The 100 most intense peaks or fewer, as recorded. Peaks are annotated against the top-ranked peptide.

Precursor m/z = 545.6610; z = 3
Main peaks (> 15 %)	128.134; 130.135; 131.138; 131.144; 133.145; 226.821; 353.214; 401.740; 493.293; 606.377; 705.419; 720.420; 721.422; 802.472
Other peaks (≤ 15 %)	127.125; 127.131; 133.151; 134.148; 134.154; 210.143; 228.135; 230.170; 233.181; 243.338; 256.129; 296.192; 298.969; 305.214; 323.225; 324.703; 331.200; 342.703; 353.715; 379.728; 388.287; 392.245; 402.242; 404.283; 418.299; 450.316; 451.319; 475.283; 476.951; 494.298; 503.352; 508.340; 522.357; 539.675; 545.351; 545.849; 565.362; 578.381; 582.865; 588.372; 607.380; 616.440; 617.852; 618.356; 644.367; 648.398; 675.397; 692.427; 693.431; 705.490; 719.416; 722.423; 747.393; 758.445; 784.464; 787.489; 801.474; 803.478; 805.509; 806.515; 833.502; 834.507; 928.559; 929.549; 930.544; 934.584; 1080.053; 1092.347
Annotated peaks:
720.420	b4
606.377	b3
131.138	reporter ion
493.293	b2
130.135	reporter ion
802.472	y6
401.740	y6^2
131.144	reporter ion
128.134	reporter ion
721.422	b4+i
353.214	y5^2
133.145	reporter ion
705.419	y5
451.319	y1
692.427	a4
324.703	y4^2
508.340	y2
134.148	reporter ion
305.214	cleaved tag
475.283	b2-18
565.362	y3
833.502	b5
133.151	reporter ion
392.245	b1
805.509	a5
127.131	reporter ion
607.380	b3+i
648.398	y4
127.125	reporter ion
588.372	b3-18
578.381	a3
134.154	reporter ion
803.478	y6+i
494.298	b2+i
353.715	y5^2+i
402.242	y6^2+i
784.464	y6-18
834.507	b5+i
228.135	internal LN
722.423	b4+2i
693.431	a4+i
806.515	a5+i
First choice: (tmtpro)-STLNIPGT(-h2o)GGK(tmtpro)
Chance of being right: 90%
Elemental formula: C60[13C]14H125N15[15N]4O21
Precursor mass error: -2.2 ppm
Explained intensity: 79%
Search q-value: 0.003
Measured neutral mass: 1633.961 Da

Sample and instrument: Proteins were cut into peptides with trypsin. Acquisition instrument: Orbitrap Fusion Lumos.